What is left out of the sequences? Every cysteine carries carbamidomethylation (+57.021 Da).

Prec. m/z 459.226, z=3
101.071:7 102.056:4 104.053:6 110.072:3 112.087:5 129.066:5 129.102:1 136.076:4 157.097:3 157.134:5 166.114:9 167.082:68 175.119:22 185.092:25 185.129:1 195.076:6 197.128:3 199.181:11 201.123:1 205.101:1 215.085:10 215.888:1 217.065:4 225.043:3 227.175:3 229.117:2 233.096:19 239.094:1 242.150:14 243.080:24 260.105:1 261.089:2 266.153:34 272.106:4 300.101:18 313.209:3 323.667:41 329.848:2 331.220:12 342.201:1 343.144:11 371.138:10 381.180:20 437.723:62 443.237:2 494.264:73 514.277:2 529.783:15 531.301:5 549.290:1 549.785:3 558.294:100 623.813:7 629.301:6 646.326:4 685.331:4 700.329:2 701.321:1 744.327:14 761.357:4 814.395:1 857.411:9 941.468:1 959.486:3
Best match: EMGALLDDAERR
Chance of being right: 99%
Modifications: none
Calculated mass: 1374.6562 Da
Protein's organism: Frankia alni
Identified fragments: 175.12 = y1 +R | 331.22 = y2 +R | 166.11 = y2 2+ | 531.30 = y4 +AE | 266.15 = y4 2+ | 646.33 = y5 +D | 323.67 = y5 2+ | 761.36 = y6 +D | 381.18 = y6 2+ | 437.72 = y7 2+ +L | 494.26 = y8 2+ +L | 529.78 = y9 2+ +A | 558.29 = y10 2+ +G | 623.81 = y11 2+ +M | 261.09 = b2 +EM | 313.21 = y2-H2O | 443.24 = y3-NH3 | 514.28 = y4-NH3 | 629.30 = y5-NH3 | 744.33 = y6-NH3 | 857.41 = y7-NH3 | 549.29 = y10-H2O 2+ | 549.79 = y10-NH3 2+ | 243.08 = b2-H2O | 300.10 = b3-H2O | 371.14 = b4-H2O | 102.06 = a1 | 233.10 = a2 | 101.07 = int. GA-CO | 129.07 = int. GA | 157.13 = int. AL-CO | 185.13 = int. AL | 199.18 = int. LL-CO | 201.12 = int. LD-CO | 227.18 = int. LL | 229.12 = int. LD | 242.15 = int. GAL | 260.11 = int. MGA | 342.20 = int. LLD | 104.05 = imm M | 112.09 = imm R-NH3

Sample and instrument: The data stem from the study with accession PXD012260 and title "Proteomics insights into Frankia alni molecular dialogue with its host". Organism(s): Frankia alni ACN14a. Sample conditions: strain: ACN14a. Digestion was done with trypsin. The measurements were made on Q Exactive.